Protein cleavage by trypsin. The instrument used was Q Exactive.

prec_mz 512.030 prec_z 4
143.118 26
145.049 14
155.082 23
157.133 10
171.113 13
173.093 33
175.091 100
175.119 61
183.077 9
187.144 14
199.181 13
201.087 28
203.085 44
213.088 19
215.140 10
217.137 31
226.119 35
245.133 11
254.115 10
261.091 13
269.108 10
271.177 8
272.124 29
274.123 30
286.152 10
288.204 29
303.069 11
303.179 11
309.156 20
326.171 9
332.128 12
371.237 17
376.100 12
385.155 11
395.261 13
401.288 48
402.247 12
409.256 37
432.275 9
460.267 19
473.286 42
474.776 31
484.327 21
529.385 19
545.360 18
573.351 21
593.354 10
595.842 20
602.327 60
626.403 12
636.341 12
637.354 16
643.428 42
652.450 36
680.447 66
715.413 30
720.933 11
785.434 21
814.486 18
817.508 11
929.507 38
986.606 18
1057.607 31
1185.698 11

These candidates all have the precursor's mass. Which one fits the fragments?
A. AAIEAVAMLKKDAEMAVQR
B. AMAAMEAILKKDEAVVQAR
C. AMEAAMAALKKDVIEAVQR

C
Matching the b and y ions to the spectrum gives 4 for A, 5 for B and 14 for C.

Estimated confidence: 0.99
Peak labels: 175.119 -> y1; 303.179 -> y2; 402.247 -> y3; 473.286 -> y4; 602.327 -> y5; 715.413 -> y6; 814.486 -> y7; 929.507 -> y8; 1057.607 -> y9; 1185.698 -> y10; 593.354 -> y10^2; 720.933 -> y13^2; 203.085 -> b2; 332.128 -> b3; 286.152 -> y2-17; 385.155 -> b4-18; 175.091 -> a2; 254.115 -> internal-EAA-18; 272.124 -> internal-EAA; 274.123 -> internal-AAM